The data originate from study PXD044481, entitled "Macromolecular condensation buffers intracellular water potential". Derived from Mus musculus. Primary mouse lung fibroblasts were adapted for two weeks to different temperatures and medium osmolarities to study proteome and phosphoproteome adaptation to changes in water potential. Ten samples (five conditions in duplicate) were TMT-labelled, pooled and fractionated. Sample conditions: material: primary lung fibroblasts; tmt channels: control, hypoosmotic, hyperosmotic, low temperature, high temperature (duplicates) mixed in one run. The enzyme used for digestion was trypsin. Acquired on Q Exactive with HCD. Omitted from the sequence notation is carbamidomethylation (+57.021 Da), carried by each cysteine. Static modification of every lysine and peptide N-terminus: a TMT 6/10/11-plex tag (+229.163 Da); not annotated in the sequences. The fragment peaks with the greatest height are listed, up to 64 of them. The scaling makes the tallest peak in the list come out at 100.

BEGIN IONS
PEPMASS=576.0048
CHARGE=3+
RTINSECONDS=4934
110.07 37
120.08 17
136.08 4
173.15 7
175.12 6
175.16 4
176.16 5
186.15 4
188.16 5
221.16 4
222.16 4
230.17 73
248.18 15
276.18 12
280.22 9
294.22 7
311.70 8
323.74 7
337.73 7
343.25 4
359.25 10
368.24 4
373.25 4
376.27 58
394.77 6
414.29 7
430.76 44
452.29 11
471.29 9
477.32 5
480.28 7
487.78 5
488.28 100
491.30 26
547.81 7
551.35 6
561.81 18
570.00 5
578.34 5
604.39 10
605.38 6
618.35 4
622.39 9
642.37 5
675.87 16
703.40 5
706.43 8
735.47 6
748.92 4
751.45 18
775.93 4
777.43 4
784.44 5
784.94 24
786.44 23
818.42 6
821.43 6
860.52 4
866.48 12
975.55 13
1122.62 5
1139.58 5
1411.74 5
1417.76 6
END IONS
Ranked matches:
#1 KSADDFIDK, very strong, 99%
PTMs: only the fixed ones
Molecular formula: C69[13C]12H131N14[15N]3O23
Theoretical neutral mass: 1724.9917 Da
Bonds covered: 8 of 8
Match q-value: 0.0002
Protein match: Nck-associated protein 1 (Nckap1, P28660)
Measured neutral mass: 1724.993 Da
Residues the ladder does not order: none
Matched peaks:
120.08  immonium F
230.17  cleaved tag
294.22  b(1) 2+
337.73  b(2) 2+
373.25  b(3) 2+
376.27  y(1)
430.76  b(4) 2+
488.28  b(5) 2+
491.30  y(2)
561.81  b(6) 2+
570.00  p-H2O 3+
604.39  y(3)
618.35  b(7) 2+
675.87  b(8) 2+
751.45  y(4)
860.52  b(4)
866.48  y(5)
975.55  b(5)
1122.62  b(6)
1139.58  y(8)